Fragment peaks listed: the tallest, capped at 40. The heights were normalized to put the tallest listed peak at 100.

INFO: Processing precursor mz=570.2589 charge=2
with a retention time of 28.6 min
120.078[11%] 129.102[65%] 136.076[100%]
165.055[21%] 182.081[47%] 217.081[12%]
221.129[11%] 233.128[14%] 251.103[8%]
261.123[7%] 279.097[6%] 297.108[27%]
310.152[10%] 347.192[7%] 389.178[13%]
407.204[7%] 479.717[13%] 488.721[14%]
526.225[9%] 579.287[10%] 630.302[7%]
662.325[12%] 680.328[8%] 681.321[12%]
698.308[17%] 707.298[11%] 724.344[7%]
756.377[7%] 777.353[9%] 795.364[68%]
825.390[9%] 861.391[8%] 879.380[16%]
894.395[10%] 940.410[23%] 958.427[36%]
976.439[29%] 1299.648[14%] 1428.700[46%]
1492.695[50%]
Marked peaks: 136.076 = imm Y, 182.081 = y1, 217.081 = TD internal, 233.128 = a2, 261.123 = b2, 279.097 = y2-H2O, 297.108 = y2, 310.152 = TAH internal, 407.204 = PTAH internal, 479.717 = b9^2+, 488.721 = y9^2+, 579.287 = PTAHTA internal, 707.298 = y6, 724.344 = b7-H2O, 825.390 = b8-H2O, 879.380 = y8, 940.410 = b9-H2O, 958.427 = b9, 976.439 = y9
Rank 1: YPTAHTATDY 0.99
Theoretical neutral mass: 1138.4931 Da | Error: +8.9 ppm | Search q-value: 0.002 | Taxon: Homo sapiens | Neutral mass: 1138.503 Da | Order not shown by the fragments: T3-A4, H5-T8

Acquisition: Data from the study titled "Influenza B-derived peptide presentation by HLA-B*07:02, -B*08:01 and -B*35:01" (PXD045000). Sample origin: Homo sapiens. Conditions of this sample: strain: C1R.B*35:01; material: B-lymphoblastoid cells; genotype: transfected with HLA-B*35:01; treatment: uninfected; extract: HLA class I peptides immunopurified with W6/32 antibody; fraction: pool 8. These peptides were analyzed without prior protease digestion. Tandem mass spectra were obtained on Q Exactive.